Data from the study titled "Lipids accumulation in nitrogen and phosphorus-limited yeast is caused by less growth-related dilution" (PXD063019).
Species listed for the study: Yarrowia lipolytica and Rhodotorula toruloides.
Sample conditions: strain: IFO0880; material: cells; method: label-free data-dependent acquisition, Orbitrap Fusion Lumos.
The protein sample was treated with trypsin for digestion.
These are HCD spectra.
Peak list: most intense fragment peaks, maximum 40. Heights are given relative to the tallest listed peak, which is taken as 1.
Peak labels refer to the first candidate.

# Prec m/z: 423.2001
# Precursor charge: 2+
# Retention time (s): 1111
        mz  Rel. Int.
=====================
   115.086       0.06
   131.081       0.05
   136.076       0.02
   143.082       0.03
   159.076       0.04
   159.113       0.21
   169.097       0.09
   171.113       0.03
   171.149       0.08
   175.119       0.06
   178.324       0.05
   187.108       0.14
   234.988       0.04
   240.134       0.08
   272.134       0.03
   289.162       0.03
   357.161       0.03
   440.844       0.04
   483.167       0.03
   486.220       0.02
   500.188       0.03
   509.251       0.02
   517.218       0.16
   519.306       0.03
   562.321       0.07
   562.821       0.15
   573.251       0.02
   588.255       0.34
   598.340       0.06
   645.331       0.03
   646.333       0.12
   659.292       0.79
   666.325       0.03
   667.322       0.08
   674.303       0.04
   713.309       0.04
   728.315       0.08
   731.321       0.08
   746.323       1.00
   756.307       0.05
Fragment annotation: 175.119 (y1+), 289.162 (y2+), 517.218 (y3+), 588.255 (y4+), 659.292 (y5+), 746.323 (y6+), 187.108 (b2+), 272.134 (y2-NH3+), 500.188 (y3-NH3+), 728.315 (y6-H2O+), 169.097 (b2-H2O+), 240.134 (b3-H2O+), 159.113 (a2+), 115.086 (internal AA-CO), 131.081 (internal SA-CO), 143.082 (internal AA), 159.076 (internal SA)
First choice: VSAAC(+125.05)NR (0.99)
Precursor mass error: -0.6 ppm | Explained intensity: 74% | Precursor neutral mass: 844.386 Da | Residues the ladder does not order: none